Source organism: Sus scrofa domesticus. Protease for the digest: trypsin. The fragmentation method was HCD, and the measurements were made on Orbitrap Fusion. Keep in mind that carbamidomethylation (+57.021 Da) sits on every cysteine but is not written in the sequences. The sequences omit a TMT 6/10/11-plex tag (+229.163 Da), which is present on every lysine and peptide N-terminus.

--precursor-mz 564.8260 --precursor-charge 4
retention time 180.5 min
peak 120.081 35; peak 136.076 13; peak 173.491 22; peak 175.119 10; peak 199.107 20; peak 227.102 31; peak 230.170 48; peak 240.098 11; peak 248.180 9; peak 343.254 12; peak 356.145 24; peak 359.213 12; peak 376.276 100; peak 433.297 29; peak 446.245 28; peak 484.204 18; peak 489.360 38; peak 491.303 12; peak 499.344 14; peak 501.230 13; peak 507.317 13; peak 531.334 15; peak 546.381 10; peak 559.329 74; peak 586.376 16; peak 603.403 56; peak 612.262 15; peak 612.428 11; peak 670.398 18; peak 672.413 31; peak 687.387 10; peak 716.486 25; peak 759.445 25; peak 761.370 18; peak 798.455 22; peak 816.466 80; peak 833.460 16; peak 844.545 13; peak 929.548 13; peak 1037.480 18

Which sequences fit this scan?
ESLLSGIPEEQQLNLK
ID confidence: 0.99

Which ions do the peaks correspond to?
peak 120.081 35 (?); peak 136.076 13 (?); peak 173.491 22 (?); peak 175.119 10 (?); peak 199.107 20 (int. PE-CO); peak 227.102 31 (int. PE); peak 230.170 48 (whole tag); peak 240.098 11 (?); peak 248.180 9 (?); peak 343.254 12 (?); peak 356.145 24 (int. PEE); peak 359.213 12 (b1); peak 376.276 100 (y1); peak 433.297 29 (?); peak 446.245 28 (b2); peak 484.204 18 (int. PEEQ); peak 489.360 38 (y2); peak 491.303 12 (?); peak 499.344 14 (?); peak 501.230 13 (?); peak 507.317 13 (?); peak 531.334 15 (a3); peak 546.381 10 (?); peak 559.329 74 (b3); peak 586.376 16 (y3-NH3); peak 603.403 56 (y3); peak 612.262 15 (int. PEEQQ); peak 612.428 11 (?); peak 670.398 18 (?); peak 672.413 31 (b4); peak 687.387 10 (?); peak 716.486 25 (y4); peak 759.445 25 (b5); peak 761.370 18 (?); peak 798.455 22 (b6-H2O); peak 816.466 80 (b6); peak 833.460 16 (?); peak 844.545 13 (y5); peak 929.548 13 (b7); peak 1037.480 18 (?)

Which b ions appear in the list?
b1, b2, b3, b4, b5, b6 and b7.

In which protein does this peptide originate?
Titin (A0A8D0P1X1), residues 4130 to 4145; number of other genes with the same peptide: 17.

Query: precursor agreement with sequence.
That is an error of -1.3 ppm, since the calculated m/z is 564.8267.